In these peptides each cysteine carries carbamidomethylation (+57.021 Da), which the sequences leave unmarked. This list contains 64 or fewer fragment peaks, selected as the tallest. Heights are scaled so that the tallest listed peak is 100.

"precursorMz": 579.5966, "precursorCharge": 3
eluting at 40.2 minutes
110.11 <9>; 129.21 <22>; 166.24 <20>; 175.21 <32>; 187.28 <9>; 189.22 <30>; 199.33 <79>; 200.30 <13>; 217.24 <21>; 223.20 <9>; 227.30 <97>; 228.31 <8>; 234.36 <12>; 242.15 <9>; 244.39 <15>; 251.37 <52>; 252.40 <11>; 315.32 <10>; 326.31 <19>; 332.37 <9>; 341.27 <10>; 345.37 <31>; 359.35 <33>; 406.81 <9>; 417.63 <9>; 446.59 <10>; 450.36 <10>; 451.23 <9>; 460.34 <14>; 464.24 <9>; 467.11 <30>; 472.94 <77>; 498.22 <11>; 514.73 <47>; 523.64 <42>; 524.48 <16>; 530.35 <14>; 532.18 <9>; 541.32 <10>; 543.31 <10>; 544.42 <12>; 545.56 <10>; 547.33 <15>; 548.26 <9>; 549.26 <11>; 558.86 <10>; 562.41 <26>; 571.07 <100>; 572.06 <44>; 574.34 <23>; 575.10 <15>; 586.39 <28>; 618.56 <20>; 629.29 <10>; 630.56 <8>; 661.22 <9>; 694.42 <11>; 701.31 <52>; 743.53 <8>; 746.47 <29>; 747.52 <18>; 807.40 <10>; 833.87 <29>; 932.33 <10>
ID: KETESDQDDAEKADR
Est. probability: 0.90
Precursor mass error: +10.5 ppm
Explained intensity: 9%
Protein: 480-kDa ankyrinG (Ank3, W6PPR4)
Position in protein: 1441-1455
Protein's organism: Mus musculus
Residues whose order the peaks leave open: K1-T3, E4-D9, E11-D14
What each peak is:
175.21 y(1)
341.27 b(3)-H2O
345.37 y(6)^2
359.35 b(3)
618.56 y(5)

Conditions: Source species: Mus musculus. Sample details: material: retina; genotype: RhoP23H/WT heterozygous; health: retinitis pigmentosa model (autosomal dominant). Enzyme: trypsin. Instrument = Orbitrap Fusion Lumos; fragmentation = HCD. Expect fragment mass errors of up to 0.5 m/z.